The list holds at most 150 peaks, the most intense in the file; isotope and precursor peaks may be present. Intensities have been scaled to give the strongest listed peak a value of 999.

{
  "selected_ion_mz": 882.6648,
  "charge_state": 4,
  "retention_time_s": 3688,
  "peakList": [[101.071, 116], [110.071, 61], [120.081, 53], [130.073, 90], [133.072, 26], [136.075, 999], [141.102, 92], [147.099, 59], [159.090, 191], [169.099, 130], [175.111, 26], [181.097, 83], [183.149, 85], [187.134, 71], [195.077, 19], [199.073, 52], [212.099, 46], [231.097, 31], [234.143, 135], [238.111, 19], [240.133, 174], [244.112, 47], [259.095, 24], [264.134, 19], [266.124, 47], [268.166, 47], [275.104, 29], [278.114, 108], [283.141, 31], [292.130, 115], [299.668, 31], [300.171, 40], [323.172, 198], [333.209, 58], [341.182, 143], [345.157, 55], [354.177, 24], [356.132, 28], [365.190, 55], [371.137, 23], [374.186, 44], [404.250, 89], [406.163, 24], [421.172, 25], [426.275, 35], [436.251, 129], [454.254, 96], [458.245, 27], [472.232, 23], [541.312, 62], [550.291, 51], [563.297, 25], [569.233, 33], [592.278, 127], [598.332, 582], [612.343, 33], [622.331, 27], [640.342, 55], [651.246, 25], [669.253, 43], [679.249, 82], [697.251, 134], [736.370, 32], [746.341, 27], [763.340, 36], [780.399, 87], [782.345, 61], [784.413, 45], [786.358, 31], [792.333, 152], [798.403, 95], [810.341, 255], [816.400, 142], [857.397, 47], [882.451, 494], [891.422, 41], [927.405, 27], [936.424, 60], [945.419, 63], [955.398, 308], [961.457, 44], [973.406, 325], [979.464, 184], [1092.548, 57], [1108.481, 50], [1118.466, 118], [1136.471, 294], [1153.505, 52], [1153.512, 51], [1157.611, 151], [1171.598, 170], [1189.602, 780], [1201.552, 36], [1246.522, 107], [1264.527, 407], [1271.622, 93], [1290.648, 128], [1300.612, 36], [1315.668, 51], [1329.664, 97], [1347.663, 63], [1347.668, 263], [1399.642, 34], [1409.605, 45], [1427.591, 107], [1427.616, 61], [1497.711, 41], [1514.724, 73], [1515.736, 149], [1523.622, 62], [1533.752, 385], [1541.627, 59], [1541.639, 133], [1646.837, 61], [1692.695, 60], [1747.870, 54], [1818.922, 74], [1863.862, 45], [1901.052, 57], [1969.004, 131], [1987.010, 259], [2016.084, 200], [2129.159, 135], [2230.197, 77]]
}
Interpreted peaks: [(234.143, "y(2) +SK"), (404.250, "y(4) +AV"), (541.312, "y(5) +H"), (598.332, "y(6) +G"), (299.668, "y(6)++"), (816.400, "y(7) +W(diox)"), (979.464, "y(8) +Y"), (1092.548, "y(9) +L"), (1189.602, "y(10) +P"), (1290.648, "y(11) +T"), (1347.668, "y(12) +G"), (1533.752, "y(13) +W"), (1646.837, "y(14) +I"), (1747.870, "y(15) +T"), (1818.922, "y(16) +A"), (1987.010, "y(18) +PA"), (259.095, "b(2) +EE"), (810.341, "b(6)"), (973.406, "b(7) +Y"), (1136.471, "b(8) +Y"), (1264.527, "b(9) +Q"), (1427.591, "b(10) +Y"), (1541.627, "b(11) +N"), (961.457, "y(8)-H2O"), (1171.598, "y(10)-H2O"), (1329.664, "y(12)-H2O"), (1515.736, "y(13)-H2O"), (1969.004, "y(18)-H2O"), (679.249, "b(5)-H2O"), (792.333, "b(6)-H2O"), (955.398, "b(7)-H2O"), (1118.466, "b(8)-H2O"), (1246.522, "b(9)-H2O"), (1523.622, "b(11)-H2O"), (1692.695, "b(13)-NH3"), (231.097, "a(2)"), (782.345, "a(6)"), (1108.481, "a(8)"), (141.102, "internal PA-CO"), (169.099, "internal PA"), (240.133, "internal PAA"), (264.134, "internal YQ-CO"), (266.124, "internal GHA"), (278.114, "internal YN"), (283.141, "internal NPA"), (292.130, "internal YQ"), (300.171, "internal IW"), (341.182, "internal PAAT"), (345.157, "internal WGT"), (354.177, "internal NPAA"), (365.190, "internal GHAV"), (569.233, "internal YQYN"), (592.278, "internal PLYW(diox)"), (640.342, "internal PAATIW"), (786.358, "internal PLYW(diox)GH"), (101.071, "Imm-Q"), (110.071, "Imm-H"), (136.075, "Imm-Y"), (159.090, "Imm-W")]
Match: EEDWHLYYQYNPAATIWGTPLYW(diox)GHAVSK
Confidence in the match: fairly high
Monoisotopic mass: 3526.6259 Da; Share of listed intensity explained: 68%; Precursor neutral mass: 3526.630 Da

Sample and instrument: The digest was prepared with trypsin.